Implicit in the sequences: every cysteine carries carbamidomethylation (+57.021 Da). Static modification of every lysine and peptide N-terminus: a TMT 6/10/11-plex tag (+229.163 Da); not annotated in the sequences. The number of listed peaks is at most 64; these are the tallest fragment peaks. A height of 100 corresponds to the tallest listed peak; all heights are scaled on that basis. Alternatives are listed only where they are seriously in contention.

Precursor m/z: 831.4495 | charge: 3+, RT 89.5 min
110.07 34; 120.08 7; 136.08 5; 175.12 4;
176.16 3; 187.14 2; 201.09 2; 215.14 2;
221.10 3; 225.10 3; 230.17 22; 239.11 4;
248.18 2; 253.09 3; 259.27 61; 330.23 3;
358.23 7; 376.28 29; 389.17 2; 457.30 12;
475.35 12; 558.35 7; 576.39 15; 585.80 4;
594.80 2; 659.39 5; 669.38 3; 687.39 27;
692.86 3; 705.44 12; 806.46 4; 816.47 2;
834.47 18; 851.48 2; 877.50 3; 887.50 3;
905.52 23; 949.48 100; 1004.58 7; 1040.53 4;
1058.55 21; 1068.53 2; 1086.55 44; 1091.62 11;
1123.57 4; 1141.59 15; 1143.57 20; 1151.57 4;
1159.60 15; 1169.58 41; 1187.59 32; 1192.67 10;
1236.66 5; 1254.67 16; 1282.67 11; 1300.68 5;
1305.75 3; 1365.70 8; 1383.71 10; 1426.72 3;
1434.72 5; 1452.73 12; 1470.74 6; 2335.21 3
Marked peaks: 376.28 = y1; 475.35 = y2; 576.39 = y3; 705.44 = y4; 905.52 = y6; 1004.58 = y7; 1091.62 = y8; 1192.67 = y9; 1305.75 = y10; 358.23 = b2; 457.30 = b3; 558.35 = b4; 687.39 = b5; 949.48 = b7; 1086.55 = b8; 1187.59 = b9; 1300.68 = b10; 816.47 = y5-H2O; 887.50 = y6-H2O; 669.38 = b5-H2O; 1068.53 = b8-H2O; 1169.58 = b9-H2O; 1282.67 = b10-H2O; 1383.71 = b11-H2O; 1470.74 = b12-H2O; 330.23 = a2; 659.39 = a5; 1058.55 = a8; 1159.60 = a9; 187.14 = internal TL-CO; 201.09 = internal AE; 215.14 = internal TL; 221.10 = internal HT-H2O; 225.10 = internal DH-CO; 239.11 = internal HT; 253.09 = internal DH; 110.07 = imm(H); 120.08 = imm(F); 230.17 = intact tag
ID: GAVTEFDHTLTSVAEETVK
Confidence: 99%
Mods: only the fixed ones; Theoretical neutral mass: 2491.3212 Da; Precursor error: +2.2 ppm; Matched intensity: 73%; Protein: Methionine--tRNA ligase (metG, P37465); Protein positions: 391-409; Stretches of unproven order: G1-A2, F6-D7, A14-E15

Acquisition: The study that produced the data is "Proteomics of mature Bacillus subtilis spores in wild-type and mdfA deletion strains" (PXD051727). In terms of species, the sample is from Bacillus subtilis PY79. Cleaved with trypsin. The spectra were recorded on Orbitrap Fusion.